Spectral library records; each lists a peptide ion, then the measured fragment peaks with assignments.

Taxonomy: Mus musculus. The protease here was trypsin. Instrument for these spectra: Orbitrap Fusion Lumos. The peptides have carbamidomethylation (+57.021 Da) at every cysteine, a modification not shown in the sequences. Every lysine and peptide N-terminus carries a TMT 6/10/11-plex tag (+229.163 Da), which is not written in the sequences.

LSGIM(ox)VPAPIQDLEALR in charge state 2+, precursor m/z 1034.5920
123.182 0.08 / 132.018 0.08 / 140.592 0.08 / 150.268 0.08 / 154.147 0.08 / 158.149 0.08 / 174.276 0.08 / 175.119 0.52 [y1] / 178.301 0.17 / 179.191 0.09
180.140 0.09 / 183.149 0.21 / 198.267 0.08 / 211.144 0.17 / 211.466 0.09 / 229.119 0.08 / 230.170 1.00 [whole tag] / 232.683 0.08 / 244.093 0.12 / 244.766 0.09
244.776 0.08 / 247.389 0.08 / 248.181 0.13 / 280.166 0.08 / 282.727 0.09 / 315.260 0.32 [a1] / 334.332 0.08 / 343.255 0.35 [b1] / 359.240 0.21 [y3] / 391.899 0.08
396.829 0.09 / 407.578 0.08 / 430.286 0.22 [b2] / 437.203 0.08 / 440.282 0.08 / 453.473 0.08 / 454.230 0.32 [int. PIQD] / 459.664 0.10 / 487.308 0.46 [b3] / 498.746 0.09
519.651 0.09 / 531.298 0.14 / 569.120 0.09 / 572.397 0.72 [a4] / 600.392 0.51 [b4] / 601.368 0.52 [y5] / 622.324 0.09 [int. PAPIQD] / 683.429 0.50 [b5-CH4SO] / 747.427 0.18 [b5] / 754.504 0.10
782.498 0.26 [b6-CH4SO] / 795.824 0.09 / 950.588 0.21 [b8-CH4SO] / 1002.586 0.19 [prec-CH4SO++] / 1052.575 0.14 / 1054.587 0.11 [y9] / 1179.635 0.13 / 1187.570 0.12 / 1220.664 0.18 / 1222.678 0.66 [y11]
1321.749 0.13 [y12] / 1404.791 0.15 [y13-CH4SO] / 1595.048 0.10 / 1848.041 0.14
Match probability: 99%

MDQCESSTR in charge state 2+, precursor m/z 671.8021
133.043 0.05 [imm C(cam)] / 139.058 0.03 / 146.642 0.03 / 146.653 0.02 / 146.661 0.02 / 151.929 0.03 / 158.093 0.10 [y1-NH3] / 166.502 0.02 / 171.077 0.05 / 173.150 0.04
175.119 0.32 [y1] / 175.157 0.06 / 176.160 0.08 / 186.153 0.03 / 187.754 0.03 / 188.160 0.05 / 217.899 0.02 / 222.433 0.02 / 229.168 0.03 / 230.162 0.05
230.171 1.00 [whole tag] / 244.093 0.04 / 255.145 0.03 / 256.129 0.03 / 259.141 0.07 [y2-NH3] / 264.708 0.02 / 272.172 0.15 / 276.168 0.03 [y2] / 289.208 0.05 / 311.165 0.04
317.203 0.15 / 333.216 0.07 [a1] / 337.164 0.04 / 342.178 0.05 / 346.319 0.02 / 361.211 0.05 [b1] / 376.241 0.07 / 376.276 0.04 / 378.527 0.02 / 391.445 0.02
399.198 0.03 / 404.124 0.03 [int. DQC] / 404.235 0.14 / 410.234 0.03 / 450.231 0.13 [y4] / 463.272 0.10 / 473.329 0.03 / 476.238 0.22 [b2] / 491.267 0.14 / 503.496 0.02
509.278 0.24 / 558.309 0.05 / 604.297 0.13 [b3] / 625.388 0.04 / 639.328 0.03 / 642.331 0.03 / 653.384 0.06 / 654.331 0.10 / 736.334 0.05 [a4] / 739.305 0.03 [y6]
764.330 0.08 [b4] / 849.351 0.04 [y7-H2O] / 850.338 0.03 [y7-NH3] / 865.376 0.05 [a5] / 867.364 0.23 [y7] / 893.370 0.06 [b5] / 952.406 0.03 [a6] / 962.394 0.03 [b6-H2O] / 980.403 0.05 [b6] / 982.391 0.04 [y8]
1076.534 0.03 / 1167.447 0.03 / 1168.453 0.04 / 1170.448 0.04 / 1184.471 0.07 / 1185.469 0.16
Match probability: 99%

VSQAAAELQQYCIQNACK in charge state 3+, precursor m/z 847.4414
133.043 0.07 [imm C(cam)] / 136.076 0.16 [imm Y] / 146.093 0.03 / 155.118 0.02 / 159.134 0.02 / 173.092 0.03 [int. AE-CO] / 173.150 0.03 / 175.119 0.02 / 176.160 0.02 / 181.097 0.08
188.160 0.02 / 197.129 0.03 / 198.088 0.02 / 201.087 0.12 [int. AE] / 212.103 0.02 / 215.140 0.02 / 225.098 0.02 / 225.123 0.05 / 226.083 0.02 / 229.167 0.02
230.170 0.53 [whole tag] / 233.092 0.03 / 239.114 0.07 / 240.098 0.07 / 242.150 0.14 [int. LQ] / 243.109 0.03 [int. QN] / 246.127 0.11 [int. CI-CO] / 247.108 0.05 / 248.181 0.09 / 252.099 0.02
257.125 0.07 [int. QQ] / 264.135 0.03 [int. QY-CO] / 274.121 0.04 [int. CI] / 275.103 0.02 / 292.130 0.03 [int. QY] / 296.135 0.02 / 297.120 0.03 / 301.244 0.06 [a1] / 308.187 0.09 / 313.244 0.02
314.147 0.02 [int. QNA] / 324.102 0.07 [int. YC] / 329.239 0.12 [b1] / 343.706 0.18 / 353.183 0.05 / 358.140 0.02 / 361.152 0.03 / 370.209 0.02 [int. LQQ] / 376.276 0.32 [y1] / 379.224 0.09
386.261 0.02 / 402.179 0.03 [int. CIQ] / 403.161 0.03 / 407.708 0.02 / 416.271 0.07 [b2] / 420.189 0.02 [int. QQY] / 433.297 0.02 / 435.134 0.04 / 443.746 0.07 / 452.161 0.03 [int. QYC]
516.335 0.03 [a3] / 526.320 0.02 [b3-H2O] / 536.307 0.36 [y2] / 544.330 0.26 [b3] / 544.362 0.02 / 587.372 0.06 [a4] / 607.344 0.26 [y3] / 615.367 0.46 [b4] / 617.330 0.02 / 628.346 0.02
658.409 0.09 [a5] / 669.377 0.02 [b5-NH3] / 685.403 0.02 / 686.404 0.65 [b5] / 687.333 0.03 / 704.360 0.05 [y4-NH3] / 721.387 0.27 [y4] / 729.445 0.04 [a6] / 732.355 0.02 / 756.437 0.02
757.441 0.53 [b6] / 831.434 0.06 / 832.421 0.14 [y5-NH3] / 849.445 0.21 [y5] / 858.489 0.12 [a7] / 860.414 0.04 / 885.482 0.04 / 886.484 1.00 [b7] / 962.530 0.09 [y6] / 971.575 0.03 [a8]
999.568 0.24 [b8] / 1016.595 0.04 / 1105.537 0.02 [y7-NH3] / 1122.560 0.08 [y7] / 1127.625 0.16 [b9] / 1144.651 0.03 / 1238.657 0.02 [b10-NH3] / 1255.685 0.05 [b10] / 1285.623 0.05 [y8] / 1413.684 0.02 [y9]
Match probability: 99%